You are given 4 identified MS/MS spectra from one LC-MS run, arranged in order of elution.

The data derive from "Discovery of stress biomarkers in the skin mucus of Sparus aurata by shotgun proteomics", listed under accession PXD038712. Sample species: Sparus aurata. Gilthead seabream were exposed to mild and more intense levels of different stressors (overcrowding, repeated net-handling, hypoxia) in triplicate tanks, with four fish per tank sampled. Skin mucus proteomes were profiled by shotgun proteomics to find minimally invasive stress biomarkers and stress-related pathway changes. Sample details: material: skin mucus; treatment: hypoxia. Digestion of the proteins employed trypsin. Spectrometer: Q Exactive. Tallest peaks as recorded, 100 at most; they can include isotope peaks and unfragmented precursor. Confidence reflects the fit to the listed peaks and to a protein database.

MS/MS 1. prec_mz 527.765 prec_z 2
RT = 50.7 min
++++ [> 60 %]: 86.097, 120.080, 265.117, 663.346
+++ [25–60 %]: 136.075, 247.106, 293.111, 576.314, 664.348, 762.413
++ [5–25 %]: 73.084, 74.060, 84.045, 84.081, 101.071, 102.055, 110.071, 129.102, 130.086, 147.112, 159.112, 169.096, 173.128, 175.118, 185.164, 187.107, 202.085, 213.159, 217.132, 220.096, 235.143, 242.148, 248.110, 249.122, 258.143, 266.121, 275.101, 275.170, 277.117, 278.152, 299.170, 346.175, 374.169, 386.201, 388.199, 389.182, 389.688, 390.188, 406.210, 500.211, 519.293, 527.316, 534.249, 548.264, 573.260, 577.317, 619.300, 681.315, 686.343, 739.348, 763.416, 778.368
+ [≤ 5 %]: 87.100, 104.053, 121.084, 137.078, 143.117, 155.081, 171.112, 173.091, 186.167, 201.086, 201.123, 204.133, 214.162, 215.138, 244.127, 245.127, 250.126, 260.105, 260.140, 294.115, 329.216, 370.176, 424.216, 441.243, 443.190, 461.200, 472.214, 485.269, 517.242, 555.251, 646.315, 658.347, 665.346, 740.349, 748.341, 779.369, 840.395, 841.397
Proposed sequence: EYVSGLQMK, probability 0.99
Ion assignments: 84.05 = immonium E-H2O | 84.08 = immonium K-NH3 | 86.10 = immonium L/I | 87.10 = immonium L/I M+1 | 101.07 = immonium Q | 102.06 = a1 | 104.05 = immonium M | 129.10 = y1-H2O | 130.09 = y1-NH3 | 136.08 = immonium Y | 137.08 = immonium Y M+1 | 143.12 = int(GL-CO) | 147.11 = y1 | 159.11 = int(VS-CO) | 169.10 = int(VS-H2O) | 171.11 = int(GL) | 187.11 = int(VS) | 242.15 = int(LQ) | 244.13 = int(VSG) | 258.14 = int(SGL) | 260.11 = int(QM) | 260.14 = y2-H2O | 265.12 = a2 | 266.12 = a2 M+1 | 275.10 = b2-H2O | 278.15 = y2 | 293.11 = b2 | 294.12 = b2 M+1 | 299.17 = int(GLQ) | 374.17 = b3-H2O | 386.20 = int(SGLQ) | 388.20 = y3-H2O | 389.18 = y3-NH3 | 390.19 = y3-NH3 M+1 | 406.21 = y3 | 461.20 = b4-H2O | 519.29 = y4 | 576.31 = y5 | 577.32 = y5 M+1 | 646.32 = y6-NH3 | 663.35 = y6 | 664.35 = y6 M+1 | 665.35 = y6 M+2 | 762.41 = y7 | 763.42 = y7 M+1

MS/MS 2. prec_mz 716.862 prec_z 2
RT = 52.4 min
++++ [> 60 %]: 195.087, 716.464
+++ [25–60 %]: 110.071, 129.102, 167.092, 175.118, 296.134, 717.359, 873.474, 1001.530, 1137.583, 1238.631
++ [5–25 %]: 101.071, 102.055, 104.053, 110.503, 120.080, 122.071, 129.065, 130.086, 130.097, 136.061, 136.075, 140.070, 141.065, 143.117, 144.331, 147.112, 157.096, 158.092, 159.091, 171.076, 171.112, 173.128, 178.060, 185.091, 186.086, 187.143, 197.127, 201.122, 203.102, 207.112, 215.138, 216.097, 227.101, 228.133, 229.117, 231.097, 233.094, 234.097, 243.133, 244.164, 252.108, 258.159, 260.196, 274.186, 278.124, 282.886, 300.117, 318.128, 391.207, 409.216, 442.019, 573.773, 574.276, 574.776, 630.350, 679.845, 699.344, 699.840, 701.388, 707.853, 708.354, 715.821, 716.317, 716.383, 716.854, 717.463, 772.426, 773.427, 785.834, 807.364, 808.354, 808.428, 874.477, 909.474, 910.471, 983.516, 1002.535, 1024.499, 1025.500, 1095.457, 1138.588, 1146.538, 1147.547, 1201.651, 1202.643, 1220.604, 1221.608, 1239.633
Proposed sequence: GHTLDTNSAFLTR, probability 0.99
Ion assignments: 110.07 = immonium H | 120.08 = immonium F | 158.09 = y1-NH3 | 167.09 = a2 | 175.12 = y1 | 195.09 = b2 | 278.12 = b3-H2O | 296.13 = b3 | 391.21 = b4-H2O | 409.22 = b4 | 707.85 = p-H2O++ | 708.35 = p-H2O++ M+1 | 716.85 = p++ | 717.36 = p++ M+1 | 808.35 = b8-H2O | 808.43 = y7 | 909.47 = y8 | 910.47 = y8 M+1 | 1024.50 = y9 | 1025.50 = y9 M+1 | 1137.58 = y10 | 1138.59 = y10 M+1 | 1221.61 = y11-NH3 | 1238.63 = y11 | 1239.63 = y11 M+1

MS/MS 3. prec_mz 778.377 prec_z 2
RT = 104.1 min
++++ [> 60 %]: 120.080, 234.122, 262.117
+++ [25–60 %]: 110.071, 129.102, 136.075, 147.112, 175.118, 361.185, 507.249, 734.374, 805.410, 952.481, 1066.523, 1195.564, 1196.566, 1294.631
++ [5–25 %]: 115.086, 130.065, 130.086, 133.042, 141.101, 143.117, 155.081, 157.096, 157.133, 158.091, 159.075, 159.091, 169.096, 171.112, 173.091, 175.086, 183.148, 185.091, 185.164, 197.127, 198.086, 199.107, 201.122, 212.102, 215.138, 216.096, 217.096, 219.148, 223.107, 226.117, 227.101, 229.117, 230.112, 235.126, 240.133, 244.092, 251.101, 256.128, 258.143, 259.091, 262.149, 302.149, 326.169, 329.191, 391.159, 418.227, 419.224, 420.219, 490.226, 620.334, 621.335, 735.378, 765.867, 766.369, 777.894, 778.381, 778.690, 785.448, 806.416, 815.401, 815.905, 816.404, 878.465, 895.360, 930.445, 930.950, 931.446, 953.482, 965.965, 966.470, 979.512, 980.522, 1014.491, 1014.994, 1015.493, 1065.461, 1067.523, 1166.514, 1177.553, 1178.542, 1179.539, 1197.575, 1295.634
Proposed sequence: NFVENFANISGTSR, probability 0.99
Ion assignments: 120.08 = immonium F | 158.09 = y1-NH3 | 159.08 = int(GT) | 175.12 = y1 | 201.12 = int(IS) | 216.10 = int(EN-CO) | 229.12 = int(VE) | 234.12 = a2 | 235.13 = a2 M+1 | 240.13 = int(ISG-H2O) | 244.09 = int(EN) | 258.14 = int(ISG) | 262.12 = b2 | 262.15 = y2 | 361.19 = b3 | 391.16 = int(ENF) | 420.22 = y4 | 490.23 = b4 | 507.25 = y5 | 620.33 = y6 | 734.37 = y7 | 735.38 = y7 M+1 | 805.41 = y8 | 806.42 = y8 M+1 | 952.48 = y9 | 953.48 = y9 M+1 | 1066.52 = y10 | 1067.52 = y10 M+1 | 1177.55 = y11-H2O | 1178.54 = y11-NH3 | 1179.54 = y11-NH3 M+1 | 1195.56 = y11 | 1196.57 = y11 M+1 | 1197.58 = y11 M+2 | 1294.63 = y12 | 1295.63 = y12 M+1

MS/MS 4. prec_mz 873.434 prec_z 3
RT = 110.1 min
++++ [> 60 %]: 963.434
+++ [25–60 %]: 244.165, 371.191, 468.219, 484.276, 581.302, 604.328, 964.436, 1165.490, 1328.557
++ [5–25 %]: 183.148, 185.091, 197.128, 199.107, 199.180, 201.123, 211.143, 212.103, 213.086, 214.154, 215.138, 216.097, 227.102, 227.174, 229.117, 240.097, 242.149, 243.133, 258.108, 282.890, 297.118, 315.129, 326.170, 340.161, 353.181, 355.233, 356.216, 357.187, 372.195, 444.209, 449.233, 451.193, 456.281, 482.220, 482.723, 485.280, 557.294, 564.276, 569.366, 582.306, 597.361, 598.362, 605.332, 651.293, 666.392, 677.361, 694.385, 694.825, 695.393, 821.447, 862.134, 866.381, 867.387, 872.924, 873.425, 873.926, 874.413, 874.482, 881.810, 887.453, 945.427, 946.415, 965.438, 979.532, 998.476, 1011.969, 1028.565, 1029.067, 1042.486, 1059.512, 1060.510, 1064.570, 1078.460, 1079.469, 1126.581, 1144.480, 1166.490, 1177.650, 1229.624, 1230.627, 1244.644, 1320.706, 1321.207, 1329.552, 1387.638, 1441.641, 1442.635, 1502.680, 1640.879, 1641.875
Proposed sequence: LEQILPNQQLLYSDPSQSDSNTK, probability 0.99
Ion assignments: 183.15 = int(LP-CO) | 185.09 = int(PS) | 199.18 = int(IL-CO) | 211.14 = int(LP) | 212.10 = int(PN) | 213.09 = int(DP) | 214.15 = int(QI-CO) | 215.14 = a2 | 216.10 = int(SQ) | 227.17 = int(IL) | 240.10 = int(EQ-H2O) | 242.15 = int(QI) | 243.13 = b2 | 258.11 = int(EQ) | 340.16 = int(PNQ) | 353.18 = b3-H2O | 355.23 = int(QIL) | 371.19 = b3 | 372.20 = b3 M+1 | 449.23 = y4 | 456.28 = a4 | 468.22 = int(PNQQ) | 482.22 = y9++ | 482.72 = y9++ M+1 | 484.28 = b4 | 485.28 = b4 M+1 | 569.37 = a5 | 581.30 = int(PNQQL) | 582.31 = int(PNQQL) M+1 | 597.36 = b5 | 598.36 = b5 M+1 | 651.29 = y6 | 694.39 = int(PNQQLL) | 695.39 = int(PNQQLL) M+1 | 866.38 = y8 | 867.39 = y8 M+1 | 945.43 = y9-H2O | 946.42 = y9-NH3 | 963.43 = y9 | 964.44 = y9 M+1 | 965.44 = y9 M+2 | 1064.57 = b9 | 1078.46 = y10 | 1079.47 = y10 M+1 | 1165.49 = y11 | 1166.49 = y11 M+1 | 1177.65 = b10 | 1328.56 = y12 | 1329.55 = y12 M+1 | 1441.64 = y13 | 1442.64 = y13 M+1